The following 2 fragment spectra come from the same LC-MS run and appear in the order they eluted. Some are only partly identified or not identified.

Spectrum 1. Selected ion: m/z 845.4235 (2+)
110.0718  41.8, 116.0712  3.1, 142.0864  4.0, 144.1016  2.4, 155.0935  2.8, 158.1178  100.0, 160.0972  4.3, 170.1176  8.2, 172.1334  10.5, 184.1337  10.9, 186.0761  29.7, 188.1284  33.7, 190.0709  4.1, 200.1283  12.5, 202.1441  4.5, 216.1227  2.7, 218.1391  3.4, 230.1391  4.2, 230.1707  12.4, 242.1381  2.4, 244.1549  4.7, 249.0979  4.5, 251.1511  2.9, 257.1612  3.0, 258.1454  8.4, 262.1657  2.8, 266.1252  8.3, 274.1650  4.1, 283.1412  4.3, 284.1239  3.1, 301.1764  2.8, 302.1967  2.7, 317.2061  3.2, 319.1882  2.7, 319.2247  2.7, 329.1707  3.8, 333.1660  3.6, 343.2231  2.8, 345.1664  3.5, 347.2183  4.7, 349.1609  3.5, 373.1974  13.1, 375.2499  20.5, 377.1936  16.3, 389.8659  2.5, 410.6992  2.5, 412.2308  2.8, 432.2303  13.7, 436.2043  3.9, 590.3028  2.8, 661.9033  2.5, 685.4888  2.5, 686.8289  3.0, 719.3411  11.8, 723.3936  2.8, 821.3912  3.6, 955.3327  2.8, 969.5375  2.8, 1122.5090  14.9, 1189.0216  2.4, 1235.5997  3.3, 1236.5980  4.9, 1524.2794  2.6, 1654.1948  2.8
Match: no peptide assigned

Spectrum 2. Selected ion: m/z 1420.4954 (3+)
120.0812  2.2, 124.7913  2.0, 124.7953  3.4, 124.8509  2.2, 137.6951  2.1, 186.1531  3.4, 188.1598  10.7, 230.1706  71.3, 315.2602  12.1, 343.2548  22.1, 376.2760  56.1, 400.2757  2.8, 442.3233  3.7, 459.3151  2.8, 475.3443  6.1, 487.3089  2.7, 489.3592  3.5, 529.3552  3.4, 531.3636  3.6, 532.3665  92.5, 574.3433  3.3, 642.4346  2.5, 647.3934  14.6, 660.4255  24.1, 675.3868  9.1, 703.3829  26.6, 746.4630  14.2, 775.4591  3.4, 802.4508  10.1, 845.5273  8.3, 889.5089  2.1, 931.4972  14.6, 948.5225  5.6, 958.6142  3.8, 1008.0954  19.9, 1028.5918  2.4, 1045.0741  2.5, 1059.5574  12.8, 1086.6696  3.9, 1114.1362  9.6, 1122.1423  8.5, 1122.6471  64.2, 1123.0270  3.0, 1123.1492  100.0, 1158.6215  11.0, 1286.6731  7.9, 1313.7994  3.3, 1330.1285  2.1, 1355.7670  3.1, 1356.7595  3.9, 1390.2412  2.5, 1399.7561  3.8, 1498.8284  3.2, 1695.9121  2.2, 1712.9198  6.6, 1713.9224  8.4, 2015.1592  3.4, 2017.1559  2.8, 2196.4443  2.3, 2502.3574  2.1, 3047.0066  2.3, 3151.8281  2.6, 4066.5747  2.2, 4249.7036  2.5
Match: none found

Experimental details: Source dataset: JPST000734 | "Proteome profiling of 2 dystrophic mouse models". Source species: Mus musculus. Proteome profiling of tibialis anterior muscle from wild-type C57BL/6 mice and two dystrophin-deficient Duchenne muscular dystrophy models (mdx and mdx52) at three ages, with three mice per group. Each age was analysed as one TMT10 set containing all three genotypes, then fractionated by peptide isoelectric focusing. Cleavage enzyme: trypsin. Which instrument and fragmentation? Q Exactive and HCD.